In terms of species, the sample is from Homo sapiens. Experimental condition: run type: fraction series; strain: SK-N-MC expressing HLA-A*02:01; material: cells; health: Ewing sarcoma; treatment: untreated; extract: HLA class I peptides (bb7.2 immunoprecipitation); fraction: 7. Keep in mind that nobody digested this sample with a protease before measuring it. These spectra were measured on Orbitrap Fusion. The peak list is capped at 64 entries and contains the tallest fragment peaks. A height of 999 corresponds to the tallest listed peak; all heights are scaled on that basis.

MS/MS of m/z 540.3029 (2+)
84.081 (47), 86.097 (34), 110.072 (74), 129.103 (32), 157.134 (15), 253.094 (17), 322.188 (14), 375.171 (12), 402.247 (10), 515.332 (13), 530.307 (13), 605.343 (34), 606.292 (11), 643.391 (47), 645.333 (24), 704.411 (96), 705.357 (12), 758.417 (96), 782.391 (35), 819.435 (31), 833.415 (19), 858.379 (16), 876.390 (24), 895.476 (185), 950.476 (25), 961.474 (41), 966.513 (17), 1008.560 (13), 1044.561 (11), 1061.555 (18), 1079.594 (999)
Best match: ALHDQLNRL
Assignment confidence: 99%
Mass error: +2.7 ppm
Matched intensity: 74%
Bond coverage: 6 of 8
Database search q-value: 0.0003
Protein: snRNA-activating protein complex subunit 5 (SNAPC5, O75971)
Protein's organism: Homo sapiens
Observed mass: 1078.591 Da
Ion assignments: L/I immonium (86.097), H immonium (110.072), a2 (157.134), b3 (322.188), y3 (402.247), y4 (515.332), y5 (643.391), y6 (758.417), y7 (895.476), y8 (1008.560), parent (1079.594)